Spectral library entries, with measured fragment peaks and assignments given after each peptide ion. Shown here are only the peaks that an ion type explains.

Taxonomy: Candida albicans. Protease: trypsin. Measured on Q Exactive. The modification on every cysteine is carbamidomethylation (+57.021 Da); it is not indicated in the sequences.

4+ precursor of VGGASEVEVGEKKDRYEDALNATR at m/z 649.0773
    214.119 = 5 [b3]
    217.081 = 4 [int SE]
    316.148 = 4 [int SEV]
    461.246 = 3 [y4]
    622.320 = 5 [y16³⁺]
    645.368 = 15 [y6]
    698.357 = 5 [y18³⁺]
    726.364 = 4 [y12²⁺]
    790.421 = 3 [y13²⁺]
    813.076 = 7 [y22³⁺]
    832.081 = 29 [y23³⁺]
    997.503 = 3 [y17²⁺]
    1047.039 = 16 [y18²⁺]
    1208.609 = 15 [y10]
    1765.890 = 58 [y15]
    1864.954 = 63 [y16]
    1993.998 = 100 [y17]
    2093.046 = 23 [y18]
    2309.154 = 14 [y20]
Estimated confidence: 0.99

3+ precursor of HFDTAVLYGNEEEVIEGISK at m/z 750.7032
    201.124 = 7 [int IS]
    234.145 = 22 [y2]
    241.083 = 6 [int EE-H2O]
    244.093 = 6 [int NE]
    259.093 = 9 [int EE]
    285.135 = 14 [b2]
    300.155 = 7 [int IEG]
    400.161 = 6 [b3]
    404.251 = 29 [y4]
    515.284 = 7 [y5-H2O]
    533.294 = 21 [y5]
    544.254 = 5 [a5]
    554.237 = 13 [b5-H2O]
    572.248 = 36 [b5]
    643.319 = 17 [y12-H2O²⁺]
    646.378 = 39 [y6]
    653.303 = 8 [b6-H2O]
    671.316 = 100 [b6]
    745.453 = 26 [y7]
    756.406 = 14 [a7]
    766.396 = 10 [b7-H2O]
    784.400 = 83 [b7]
    856.483 = 7 [y8-H2O]
    874.494 = 32 [y8]
    919.463 = 6 [a8]
    947.463 = 24 [b8]
    985.527 = 8 [y9-H2O]
    1003.531 = 36 [y9]
    1114.560 = 6 [y10-H2O]
    1246.615 = 7 [y11]
    1247.566 = 11 [b11]
    1303.643 = 24 [y12]
    1466.708 = 10 [y13]
    1505.655 = 8 [b13]
Estimated confidence: 0.99

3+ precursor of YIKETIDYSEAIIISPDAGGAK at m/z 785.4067
    187.144 = 12 [int TI-CO]
    201.123 = 13 [y2-NH3]
    213.087 = 5 [int PD]
    215.139 = 10 [int TI]
    217.082 = 5 [int SE]
    229.118 = 5 [int ID]
    249.160 = 8 [a2]
    275.172 = 5 [y3]
    332.193 = 13 [y4]
    403.231 = 21 [y5]
    518.255 = 5 [y6]
    612.794 = 9 [b10-H2O²⁺]
    615.311 = 63 [y7]
    702.339 = 89 [y8]
    748.426 = 6 [b6]
    815.429 = 100 [y9]
    863.450 = 11 [b7]
    928.508 = 60 [y10]
    1026.517 = 6 [b8]
    1041.587 = 21 [y11]
    1313.624 = 36 [b11]
    1426.712 = 9 [b12]
    1427.706 = 9 [b12 isotope]
Estimated confidence: 0.99